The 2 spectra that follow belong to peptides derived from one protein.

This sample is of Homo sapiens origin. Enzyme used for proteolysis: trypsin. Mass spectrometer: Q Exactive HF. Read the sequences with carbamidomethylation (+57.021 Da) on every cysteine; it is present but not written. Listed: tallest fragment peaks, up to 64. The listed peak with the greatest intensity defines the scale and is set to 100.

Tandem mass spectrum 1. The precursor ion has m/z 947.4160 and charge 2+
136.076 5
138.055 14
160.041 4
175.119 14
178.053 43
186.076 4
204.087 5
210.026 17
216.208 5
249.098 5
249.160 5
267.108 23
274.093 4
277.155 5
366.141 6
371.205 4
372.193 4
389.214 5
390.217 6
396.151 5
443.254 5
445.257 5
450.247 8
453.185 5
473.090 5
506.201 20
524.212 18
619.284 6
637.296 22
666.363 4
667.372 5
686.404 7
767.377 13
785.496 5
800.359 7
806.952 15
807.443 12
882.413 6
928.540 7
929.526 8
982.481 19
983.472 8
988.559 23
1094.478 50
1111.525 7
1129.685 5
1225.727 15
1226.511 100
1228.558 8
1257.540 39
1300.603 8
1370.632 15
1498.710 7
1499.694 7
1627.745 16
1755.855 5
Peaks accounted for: 175.119 y1+ +R | 450.247 y3+ +FQ | 767.377 y6+ +TTD | 1094.478 y9+ +PDN[Deamidated] | 1257.540 y10+ +Y | 1370.632 y11+ +I | 267.108 b2+ +EH | 396.151 b3+ +E | 524.212 b5+ +GA | 637.296 b6+ +I | 800.359 b7+ +Y | 249.098 b2-H2O+ | 506.201 b5-H2O+ | 619.284 b6-H2O+ | 136.076 Imm-Y
Peptide matches:
* EHEGAIYPDN[Deamidated]TTDFQR, near certain

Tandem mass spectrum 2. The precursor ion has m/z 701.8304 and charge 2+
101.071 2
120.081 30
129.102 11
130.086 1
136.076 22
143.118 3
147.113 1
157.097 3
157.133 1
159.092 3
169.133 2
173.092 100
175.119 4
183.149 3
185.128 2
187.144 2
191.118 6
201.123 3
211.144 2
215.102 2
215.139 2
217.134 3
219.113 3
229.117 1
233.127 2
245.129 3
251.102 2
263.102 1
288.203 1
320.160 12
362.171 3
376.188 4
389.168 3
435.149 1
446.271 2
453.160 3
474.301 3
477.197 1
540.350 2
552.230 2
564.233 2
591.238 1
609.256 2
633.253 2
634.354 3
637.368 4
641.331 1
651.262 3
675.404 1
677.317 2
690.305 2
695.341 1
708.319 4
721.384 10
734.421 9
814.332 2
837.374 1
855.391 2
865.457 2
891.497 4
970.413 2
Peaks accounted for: 173.092 y2+ +PG | 695.341 y6+ | 157.097 b2+ +GV | 320.160 b3+ +Y | 609.256 b6+ +SSD | 708.319 b7+ +V | 855.391 b8+ +F | 970.413 b9+ +D | 591.238 b6-H2O+ | 690.305 b7-H2O+ | 837.374 b8-H2O+ | 129.102 a2+ | 201.123 internal-DI-CO | 215.102 internal-DV | 217.134 internal-FP-CO | 229.117 internal-DI | 245.129 internal-FP | 251.102 internal-YS | 263.102 internal-FD | 362.171 internal-DVF | 376.188 internal-FDI | 389.168 internal-SSDV | 453.160 internal-YSSD | 477.197 internal-DVFD | 120.081 Imm-F | 136.076 Imm-Y
Peptide matches:
* GVYSSDVFDIFPG, near certain

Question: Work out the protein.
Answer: Ceruloplasmin (CP, P00450).

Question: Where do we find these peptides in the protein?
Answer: EHEGAIYPDNTTDFQR (129-144), GVYSSDVFDIFPG (1009-1021).

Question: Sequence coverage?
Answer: Coverage 3% (29/1065 residues).